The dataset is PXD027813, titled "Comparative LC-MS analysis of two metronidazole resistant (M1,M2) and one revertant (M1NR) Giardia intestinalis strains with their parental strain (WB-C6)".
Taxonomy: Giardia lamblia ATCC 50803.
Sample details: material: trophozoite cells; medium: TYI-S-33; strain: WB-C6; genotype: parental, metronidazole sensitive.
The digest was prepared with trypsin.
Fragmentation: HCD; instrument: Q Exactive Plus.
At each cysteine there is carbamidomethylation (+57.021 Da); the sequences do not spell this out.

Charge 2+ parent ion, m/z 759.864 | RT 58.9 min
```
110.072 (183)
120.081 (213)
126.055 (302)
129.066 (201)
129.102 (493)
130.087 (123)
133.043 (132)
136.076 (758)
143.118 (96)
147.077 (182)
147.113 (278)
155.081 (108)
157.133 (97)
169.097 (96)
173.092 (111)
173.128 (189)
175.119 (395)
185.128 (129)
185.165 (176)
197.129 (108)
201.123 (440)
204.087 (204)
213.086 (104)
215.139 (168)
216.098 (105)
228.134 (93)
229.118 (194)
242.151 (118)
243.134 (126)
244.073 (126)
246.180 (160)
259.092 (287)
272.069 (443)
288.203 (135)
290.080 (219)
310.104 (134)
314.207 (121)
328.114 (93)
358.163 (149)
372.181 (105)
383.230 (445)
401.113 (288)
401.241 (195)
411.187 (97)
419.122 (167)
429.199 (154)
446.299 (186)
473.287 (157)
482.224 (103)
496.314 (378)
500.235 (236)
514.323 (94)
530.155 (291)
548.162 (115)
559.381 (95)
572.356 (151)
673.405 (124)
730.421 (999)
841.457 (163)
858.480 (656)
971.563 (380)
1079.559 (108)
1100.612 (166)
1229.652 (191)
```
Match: ECEELQGTVNALR (0.99)
PTMs: only the fixed ones
Formula: C61H103N19O24S
Calculated monoisotopic mass: 1517.7144 Da
Explained intensity: 39%
Bond coverage: 10 of 12
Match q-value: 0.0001
Neutral mass: 1517.713 Da
Order taken from the database: E1-C2, N10-A11
Interpreted peaks: 175.119 -> y1, 288.203 -> y2, 473.287 -> y4, 572.356 -> y5, 673.405 -> y6, 730.421 -> y7, 858.480 -> y8, 971.563 -> y9, 1100.612 -> y10, 1229.652 -> y11, 290.080 -> b2, 419.122 -> b3, 548.162 -> b4, 841.457 -> y8-NH3, 272.069 -> b2-H2O, 401.113 -> b3-H2O, 530.155 -> b4-H2O, 500.235 -> internal EELQ, 133.043 -> imm. C(cam)